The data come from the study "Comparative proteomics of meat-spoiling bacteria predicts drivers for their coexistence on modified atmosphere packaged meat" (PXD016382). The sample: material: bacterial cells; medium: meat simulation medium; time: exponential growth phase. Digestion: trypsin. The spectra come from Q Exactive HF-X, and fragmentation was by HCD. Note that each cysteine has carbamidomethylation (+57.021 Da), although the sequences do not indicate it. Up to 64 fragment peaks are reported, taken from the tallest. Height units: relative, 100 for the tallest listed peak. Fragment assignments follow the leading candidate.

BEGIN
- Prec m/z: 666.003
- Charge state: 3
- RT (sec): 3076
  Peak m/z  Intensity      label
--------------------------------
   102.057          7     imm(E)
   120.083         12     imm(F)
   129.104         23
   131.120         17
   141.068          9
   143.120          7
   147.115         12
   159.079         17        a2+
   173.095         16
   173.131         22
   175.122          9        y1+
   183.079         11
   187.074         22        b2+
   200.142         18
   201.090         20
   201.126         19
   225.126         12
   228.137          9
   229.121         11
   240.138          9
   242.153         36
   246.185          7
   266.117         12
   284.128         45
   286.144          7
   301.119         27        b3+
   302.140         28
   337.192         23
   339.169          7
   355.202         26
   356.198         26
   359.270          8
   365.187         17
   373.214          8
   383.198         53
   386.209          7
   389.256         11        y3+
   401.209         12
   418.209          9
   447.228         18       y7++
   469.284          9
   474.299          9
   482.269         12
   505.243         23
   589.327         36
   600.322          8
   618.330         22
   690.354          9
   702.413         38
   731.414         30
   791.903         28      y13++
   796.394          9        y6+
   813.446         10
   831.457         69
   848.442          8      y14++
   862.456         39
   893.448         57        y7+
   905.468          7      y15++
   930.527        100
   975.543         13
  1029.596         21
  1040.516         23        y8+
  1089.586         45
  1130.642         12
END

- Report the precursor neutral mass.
  1994.987 Da, the result of (m/z minus 1.00728) times 3.

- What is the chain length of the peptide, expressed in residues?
  Residue count: 17.

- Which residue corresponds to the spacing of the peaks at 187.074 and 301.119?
  Subtraction gives 114.045, which matches the residue mass of asparagine (N) (114.043).

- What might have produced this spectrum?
  GENLGDLEKFPEYDTLR
Match confidence: 99%

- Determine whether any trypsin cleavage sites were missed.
  Missed cleavage count: 1; located after K9.